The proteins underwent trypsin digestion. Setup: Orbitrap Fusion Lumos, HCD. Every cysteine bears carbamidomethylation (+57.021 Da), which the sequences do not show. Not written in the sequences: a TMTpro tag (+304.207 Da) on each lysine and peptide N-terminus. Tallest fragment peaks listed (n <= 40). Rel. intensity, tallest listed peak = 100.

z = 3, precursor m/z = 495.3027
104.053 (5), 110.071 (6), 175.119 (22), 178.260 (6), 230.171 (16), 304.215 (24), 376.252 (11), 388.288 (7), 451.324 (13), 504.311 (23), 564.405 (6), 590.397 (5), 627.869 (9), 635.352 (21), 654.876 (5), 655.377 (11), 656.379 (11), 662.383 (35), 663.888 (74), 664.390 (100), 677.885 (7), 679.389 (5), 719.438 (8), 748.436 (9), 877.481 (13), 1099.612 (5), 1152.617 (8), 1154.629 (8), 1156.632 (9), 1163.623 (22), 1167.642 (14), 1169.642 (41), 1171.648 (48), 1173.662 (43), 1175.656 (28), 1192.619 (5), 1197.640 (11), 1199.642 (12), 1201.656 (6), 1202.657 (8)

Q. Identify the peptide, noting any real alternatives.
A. AQMIEKR
Confidence in the match: near certain

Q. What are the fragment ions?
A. 104.053 immonium M, 175.119 y1, 304.215 y2++, 376.252 b1, 504.311 b2, 590.397 y2-NH3, 635.352 b3, 719.438 y3-NH3, 748.436 b4, 877.481 b5